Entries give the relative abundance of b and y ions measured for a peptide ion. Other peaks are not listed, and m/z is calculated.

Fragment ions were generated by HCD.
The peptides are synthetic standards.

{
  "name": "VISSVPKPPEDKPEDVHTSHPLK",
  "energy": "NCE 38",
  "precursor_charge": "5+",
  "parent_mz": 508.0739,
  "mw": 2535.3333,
  "m_z": [357.250, 609.307, 147.113, 913.458, 682.388, 213.160, 630.323, 864.931, 410.227, 576.957, 459.761, 819.447, 260.197, 1259.638, 581.341, 918.516, 694.370, 494.309, 1033.542, 228.134, 816.405, 751.884, 517.275, 388.200],
  "RelativeIntensity": [100.0, 57.6, 54.9, 42.0, 34.2, 32.9, 22.4, 21.6, 19.4, 19.2, 18.6, 18.5, 18.0, 16.9, 13.7, 10.7, 8.9, 7.9, 5.1, 5.0, 4.4, 4.1, 3.7, 2.4],
  "ann": ["y3", "y16+++", "y1", "y16++", "y6", "b2", "y11++", "y15++", "y7++", "y15+++", "y8++", "y7", "y2", "y11", "y5", "y8", "y12++", "y4", "y9", "y6+++", "y14++", "y13++", "y9++", "y10+++"]
}

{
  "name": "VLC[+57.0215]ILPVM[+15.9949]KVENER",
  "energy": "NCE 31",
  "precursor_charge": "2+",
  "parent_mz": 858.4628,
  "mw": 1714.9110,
  "m_z": [1117.567, 373.190, 486.274, 1230.651, 752.387, 559.287, 615.829, 547.247, 921.446, 213.160, 599.359, 808.929, 1343.735, 418.204, 175.119, 646.315, 1020.514, 774.410, 1503.766],
  "RelativeIntensity": [100.0, 64.3, 34.2, 22.9, 22.1, 22.0, 17.7, 7.9, 6.9, 6.8, 6.5, 6.0, 5.8, 5.5, 5.3, 3.2, 2.9, 2.5, 2.3],
  "ann": ["y9", "b3", "b4", "y10", "y12++", "y9++", "y10++", "y4", "y7", "b2", "b5", "y13++", "y11", "y3", "y1", "y5", "y8", "y6", "y12"]
}

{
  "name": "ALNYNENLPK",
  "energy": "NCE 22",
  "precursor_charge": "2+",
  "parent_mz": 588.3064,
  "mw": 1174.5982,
  "m_z": [991.484, 244.166, 496.246, 185.128, 877.441, 714.378, 299.171, 932.447, 552.788, 600.335, 462.235, 471.293, 357.250, 439.224, 819.363, 576.278, 705.320, 1029.500, 1104.568],
  "RelativeIntensity": [100.0, 59.1, 56.0, 45.1, 44.1, 43.8, 26.0, 17.1, 14.5, 10.6, 7.2, 6.5, 6.0, 2.4, 2.2, 1.9, 1.5, 0.6, 0.5],
  "ann": ["y8", "y2", "y8++", "b2", "y7", "y6", "b3", "b8", "y9++", "y5", "b4", "y4", "y3", "y7++", "b7", "b5", "b6", "b9", "y9"]
}

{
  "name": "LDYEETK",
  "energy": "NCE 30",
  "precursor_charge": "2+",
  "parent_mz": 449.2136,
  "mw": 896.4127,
  "m_z": [784.336, 669.309, 248.160, 229.118, 506.246, 377.203, 147.113, 335.158, 392.182, 521.224],
  "RelativeIntensity": [100.0, 85.1, 34.1, 25.8, 17.7, 15.0, 6.4, 2.6, 1.1, 0.4],
  "ann": ["y6", "y5", "y2", "b2", "y4", "y3", "y1", "y5++", "b3", "b4"]
}

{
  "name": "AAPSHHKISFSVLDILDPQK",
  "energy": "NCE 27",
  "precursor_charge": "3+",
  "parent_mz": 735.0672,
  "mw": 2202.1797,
  "m_z": [372.224, 828.446, 941.530, 688.378, 729.379, 916.489, 745.891, 631.836, 802.433, 713.419, 600.335, 858.975, 487.251, 582.301, 1127.631, 147.113, 1031.060, 1040.599, 538.785, 870.488, 1029.044, 421.735, 801.959, 143.081, 1274.699, 464.225, 240.134, 465.251, 982.534, 842.463, 965.015, 1361.731, 365.193, 244.129, 1262.664, 275.171, 681.369],
  "RelativeIntensity": [100.0, 73.2, 53.8, 51.5, 48.9, 40.1, 34.5, 33.4, 29.0, 28.5, 24.7, 22.6, 20.8, 16.8, 15.9, 14.3, 13.4, 13.2, 12.8, 12.8, 9.1, 8.9, 8.8, 8.2, 6.8, 5.8, 5.7, 5.7, 4.9, 4.3, 4.3, 4.2, 3.9, 3.8, 3.7, 3.5, 3.4],
  "ann": ["y3", "y7", "y8", "b13++", "b7", "b17++", "b14++", "b12++", "b15++", "y6", "y5", "b16++", "y4", "b11++", "y10", "y1", "y18++", "y9", "b10++", "y15++", "b19++", "b8++", "y14++", "b2", "y11", "b5", "b3", "b9++", "y17++", "b8", "b18++", "y12", "b7++", "y4++", "b12", "y2", "y12++"]
}

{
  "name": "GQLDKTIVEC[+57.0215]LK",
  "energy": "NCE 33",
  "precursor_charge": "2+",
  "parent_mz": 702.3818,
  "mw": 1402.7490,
  "m_z": [186.087, 862.470, 648.339, 1105.592, 761.423, 549.270, 420.228, 990.565, 147.113, 1218.676, 609.842, 260.197, 299.171, 643.341, 855.493, 756.425, 495.786, 414.198, 984.536, 553.300, 1144.567, 542.293, 673.871, 1257.651, 492.772, 428.250, 629.329, 378.716, 572.787],
  "RelativeIntensity": [100.0, 58.1, 34.1, 33.8, 30.4, 30.1, 29.1, 25.0, 22.6, 20.2, 18.9, 15.5, 13.9, 11.8, 9.4, 9.0, 9.0, 8.9, 8.0, 7.0, 5.0, 4.7, 2.9, 2.3, 1.3, 1.1, 0.6, 0.5, 0.5],
  "ann": ["b2", "y7", "y5", "y9", "y6", "y4", "y3", "y8", "y1", "y10", "y10++", "y2", "b3", "b6", "b8", "b7", "y8++", "b4", "b9", "y9++", "b10", "b5", "y11++", "b11", "b9++", "b8++", "b11++", "b7++", "b10++"]
}

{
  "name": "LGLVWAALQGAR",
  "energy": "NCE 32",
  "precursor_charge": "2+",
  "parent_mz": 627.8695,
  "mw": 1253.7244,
  "m_z": [872.474, 686.394, 284.197, 615.357, 971.542, 544.320, 431.236, 303.178, 171.113, 383.265, 175.119, 1141.648, 640.382, 569.345, 436.741, 711.419, 1084.626, 246.156, 486.275, 824.503],
  "RelativeIntensity": [100.0, 57.7, 50.8, 32.2, 18.1, 12.6, 8.4, 8.0, 7.9, 6.5, 4.1, 3.4, 3.1, 2.9, 2.7, 1.6, 1.3, 1.1, 0.5, 0.4],
  "ann": ["y8", "y7", "b3", "y6", "y9", "y5", "y4", "y3", "b2", "b4", "y1", "y11", "b6", "b5", "y8++", "b7", "y10", "y2", "y9++", "b8"]
}